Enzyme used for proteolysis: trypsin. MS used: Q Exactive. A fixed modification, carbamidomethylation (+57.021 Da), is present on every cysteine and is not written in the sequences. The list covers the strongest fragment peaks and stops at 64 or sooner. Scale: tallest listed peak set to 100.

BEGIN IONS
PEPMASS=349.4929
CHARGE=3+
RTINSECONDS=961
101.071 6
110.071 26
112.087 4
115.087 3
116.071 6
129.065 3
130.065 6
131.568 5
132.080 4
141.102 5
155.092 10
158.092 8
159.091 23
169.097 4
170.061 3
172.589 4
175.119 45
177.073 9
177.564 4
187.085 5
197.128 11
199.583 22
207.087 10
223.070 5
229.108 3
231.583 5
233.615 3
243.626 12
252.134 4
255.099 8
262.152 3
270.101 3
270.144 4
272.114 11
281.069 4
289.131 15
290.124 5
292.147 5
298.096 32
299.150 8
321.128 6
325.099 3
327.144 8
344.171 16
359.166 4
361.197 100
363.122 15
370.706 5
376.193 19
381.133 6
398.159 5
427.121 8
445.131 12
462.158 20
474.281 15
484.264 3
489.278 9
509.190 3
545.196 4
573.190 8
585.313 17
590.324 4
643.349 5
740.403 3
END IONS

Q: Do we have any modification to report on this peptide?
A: Yes, the following: oxidation on M3.

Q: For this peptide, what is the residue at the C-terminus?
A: That is arginine (R).

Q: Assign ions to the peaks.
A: 175.12 y1 +R; 361.20 y2 +W; 474.28 y3 +L; 298.10 b2 +HC; 445.13 b3 +M(+15.99); 223.07 b3(2+); 573.19 b4 +Q; 158.09 y1-17; 344.17 y2-17; 172.59 y2-17(2+); 585.31 y4-17; 381.13 b3-64; 427.12 b3-18; 509.19 b4-64; 270.10 a2; 545.20 a4; 101.07 immonium Q; 110.07 immonium H; 112.09 immonium R-17; 159.09 immonium W

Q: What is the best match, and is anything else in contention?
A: HCM(+15.99)QLWR [almost certain, 99%]

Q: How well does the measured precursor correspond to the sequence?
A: m/z calculated: 349.4935. Resulting error: -1.6 ppm.